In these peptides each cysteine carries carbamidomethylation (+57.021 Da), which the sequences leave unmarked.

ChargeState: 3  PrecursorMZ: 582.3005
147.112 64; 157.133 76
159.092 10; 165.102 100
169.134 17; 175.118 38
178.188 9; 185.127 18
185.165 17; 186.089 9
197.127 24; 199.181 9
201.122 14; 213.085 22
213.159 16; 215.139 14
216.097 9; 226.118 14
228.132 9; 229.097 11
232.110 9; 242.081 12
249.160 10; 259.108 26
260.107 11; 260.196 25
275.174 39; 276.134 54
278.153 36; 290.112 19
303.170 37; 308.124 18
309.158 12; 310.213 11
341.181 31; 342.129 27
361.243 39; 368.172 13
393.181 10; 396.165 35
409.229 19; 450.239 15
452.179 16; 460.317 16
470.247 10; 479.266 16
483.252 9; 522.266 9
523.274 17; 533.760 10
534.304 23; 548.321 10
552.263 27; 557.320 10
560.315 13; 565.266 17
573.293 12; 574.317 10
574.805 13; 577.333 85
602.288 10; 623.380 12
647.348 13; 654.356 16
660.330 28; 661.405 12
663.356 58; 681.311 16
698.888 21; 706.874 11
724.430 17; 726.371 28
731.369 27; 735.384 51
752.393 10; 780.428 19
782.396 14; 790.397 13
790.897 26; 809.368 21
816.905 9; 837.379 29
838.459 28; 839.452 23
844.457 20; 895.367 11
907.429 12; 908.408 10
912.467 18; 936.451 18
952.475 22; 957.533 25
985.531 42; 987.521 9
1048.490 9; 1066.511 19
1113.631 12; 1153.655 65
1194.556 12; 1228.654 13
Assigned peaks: y1 +K at 147.112; y2 +L at 260.196; y3 +T at 361.243; y4 +V at 460.317; y5 +Y at 623.380; y6 +T at 724.430; y7 +N at 838.459; y8 +F at 985.531; y9 +K at 1113.631; y9++ at 557.320; y10 +D at 1228.654; y11++ +P at 663.356; y12++ +S at 706.874; y13++ +G at 735.384; b2 +FQ at 276.134; b8 at 907.429; y9-H2O++ at 548.321; y11-H2O++ at 654.356; y13-H2O++ at 726.371; y14-H2O++ at 790.397; b2-NH3 at 259.108; b14-H2O++ at 790.897; int. PDK at 341.181; int. PDKFN at 602.288
Candidates, best first:
- FQGSPDKFNTYVTLK (secure, 99%)
Modified residues: none
Precursor mass error: -2.0 ppm
Explained intensity: 29%
Bonds covered: 13 of 14
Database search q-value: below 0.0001
Observed mass: 1743.880 Da
Order not fixed by the main ion series: F1-Q2

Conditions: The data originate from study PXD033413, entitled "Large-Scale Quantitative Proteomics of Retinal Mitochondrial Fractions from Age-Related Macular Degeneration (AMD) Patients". Organism of origin: Homo sapiens. Digestion of the proteins employed trypsin. The instrument used was Orbitrap Fusion Lumos.